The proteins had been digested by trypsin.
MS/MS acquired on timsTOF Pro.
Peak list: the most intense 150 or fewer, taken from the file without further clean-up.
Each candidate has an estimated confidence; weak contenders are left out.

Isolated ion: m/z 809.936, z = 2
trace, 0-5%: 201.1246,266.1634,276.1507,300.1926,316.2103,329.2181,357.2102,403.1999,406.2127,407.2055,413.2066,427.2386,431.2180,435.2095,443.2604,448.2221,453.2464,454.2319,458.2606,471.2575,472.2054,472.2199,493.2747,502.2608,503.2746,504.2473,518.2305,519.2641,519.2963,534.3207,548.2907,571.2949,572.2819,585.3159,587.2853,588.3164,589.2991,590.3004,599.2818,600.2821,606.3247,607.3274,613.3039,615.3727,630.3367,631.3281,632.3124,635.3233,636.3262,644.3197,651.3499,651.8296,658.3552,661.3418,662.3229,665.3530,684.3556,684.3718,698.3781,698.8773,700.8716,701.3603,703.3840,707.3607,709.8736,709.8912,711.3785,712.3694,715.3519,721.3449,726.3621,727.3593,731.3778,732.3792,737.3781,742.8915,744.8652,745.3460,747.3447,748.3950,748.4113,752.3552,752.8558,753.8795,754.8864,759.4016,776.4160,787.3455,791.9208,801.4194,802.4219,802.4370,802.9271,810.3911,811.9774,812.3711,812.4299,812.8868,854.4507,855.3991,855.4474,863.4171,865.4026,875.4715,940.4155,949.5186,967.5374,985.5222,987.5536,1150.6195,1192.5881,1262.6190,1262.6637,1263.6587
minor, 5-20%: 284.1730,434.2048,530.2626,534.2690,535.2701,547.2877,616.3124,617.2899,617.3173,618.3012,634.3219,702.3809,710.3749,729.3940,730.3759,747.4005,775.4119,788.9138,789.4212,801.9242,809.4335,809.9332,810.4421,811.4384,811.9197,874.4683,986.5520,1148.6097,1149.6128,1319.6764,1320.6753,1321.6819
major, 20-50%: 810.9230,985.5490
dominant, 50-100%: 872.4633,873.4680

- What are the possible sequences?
  * TVVGNYIPIQSYHK, probability 99%

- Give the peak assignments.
  872.4633 y7+; 873.4680 y7+ iso1; 985.5490 y8+; 809.9332 precursor++; 986.5520 y8+ iso1; 634.3219 b6+; 810.4421 precursor++ iso1; 1319.6764 y11+; 874.4683 y7+ iso2; 1148.6097 y9+; 1320.6753 y11+ iso1; 1149.6128 y9+ iso1; 534.2690 y4+; 616.3124 b6-H2O+; 617.2899 b6-NH3+; 747.4005 b7+; 730.3759 b7-NH3+; 775.4119 y6+; 801.9242 precursor-NH3++ iso1; 434.2048 internal VGNY; 535.2701 y4+ iso1; 284.1730 y2+; 710.3749 y12++ iso1; 729.3940 b7-H2O+; 1321.6819 y11+ iso2; 471.2575 b5+; 875.4715 y7+ iso3; 701.3603 y12-NH3++; 454.2319 b5-NH3+; 589.2991 internal PIQSY; 726.3621 internal PIQSYH; 709.8736 y12++; 300.1926 b3+; 644.3197 y5-H2O+; 801.4194 precursor-NH3++; 606.3247 a6+; 855.4474 y7-NH3+; 651.8296 y11-NH3++; 590.3004 internal PIQSY iso1; 854.4507 y7-H2O+; 635.3233 b6+ iso1; 443.2604 a5+; 1262.6637 y10+; 266.1634 y2-H2O+; 435.2095 internal VGNY iso1; 662.3229 y5+; 802.4219 precursor-NH3++ iso2; 1150.6195 y9+ iso2; 987.5536 y8+ iso2; 700.8716 y12-H2O++; 448.2221 internal GNYI; 201.1246 b2+; 493.2747 y8++; 1263.6587 y10+ iso1; 802.9271 precursor-NH3++ iso3; 636.3262 b6+ iso2; 731.3778 b7-NH3+ iso1; 967.5374 y8-H2O+; 357.2102 b4+; 759.4016 y13++; 776.4160 y6+ iso1; 329.2181 a4+; 732.3792 b7-NH3+ iso2; 453.2464 b5-H2O+